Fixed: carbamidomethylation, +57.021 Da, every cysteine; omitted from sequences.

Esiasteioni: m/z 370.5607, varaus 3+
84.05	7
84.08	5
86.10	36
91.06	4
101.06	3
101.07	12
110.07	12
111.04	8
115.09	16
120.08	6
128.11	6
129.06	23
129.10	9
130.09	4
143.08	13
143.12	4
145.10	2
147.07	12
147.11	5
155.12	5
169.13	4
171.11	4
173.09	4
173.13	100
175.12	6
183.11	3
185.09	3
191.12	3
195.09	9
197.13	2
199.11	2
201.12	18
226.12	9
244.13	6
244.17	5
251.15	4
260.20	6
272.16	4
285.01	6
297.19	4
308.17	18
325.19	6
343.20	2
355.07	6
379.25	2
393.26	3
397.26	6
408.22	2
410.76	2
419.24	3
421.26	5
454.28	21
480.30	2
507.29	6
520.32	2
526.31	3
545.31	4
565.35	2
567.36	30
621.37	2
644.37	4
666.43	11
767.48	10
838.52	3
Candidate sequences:
1. TVAATVLGHLK 99%
PTMs: none; Mass error: -0.2 ppm; Explained intensity: 71%; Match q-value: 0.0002; Protein match: Orotidine 5'-phosphate decarboxylase (pyrF, A0ABY3ZAD6); Taxon: Streptomyces rimosus; Precursor neutral mass: 1108.660 Da; Order not shown by the fragments: T1-V2
Peak assignments: {"173.13": "a2", "86.10": "imm(L/I)", "567.36": "y5", "454.28": "y4", "308.17": "internal LGH", "201.12": "b2", "115.09": "internal AA-CO", "143.08": "internal AA", "110.07": "imm(H)", "666.43": "y6", "767.48": "y7", "129.10": "y1-H2O", "195.09": "internal GH", "226.12": "internal AAT-H2O", "244.13": "internal AAT", "397.26": "y3", "325.19": "b4-H2O", "260.20": "y2", "421.26": "internal LGHL", "147.11": "y1", "244.17": "a3", "84.08": "imm(K-NH3)", "171.11": "internal VA", "251.15": "internal HL", "272.16": "b3", "130.09": "y1-NH3", "143.12": "internal VA-CO", "183.11": "b2-H2O", "838.52": "y8", "343.20": "b4", "410.76": "y8-H2O++", "379.25": "y3-H2O"}

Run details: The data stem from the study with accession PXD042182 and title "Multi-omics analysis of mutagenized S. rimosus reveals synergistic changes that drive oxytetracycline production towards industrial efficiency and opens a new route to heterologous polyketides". Sample: Streptomyces rimosus subsp. rimosus. Recorded for this sample: material: cells. Protease: trypsin. MS/MS acquired on Q Exactive HF. Note that fragments of known charge are reported as if singly charged.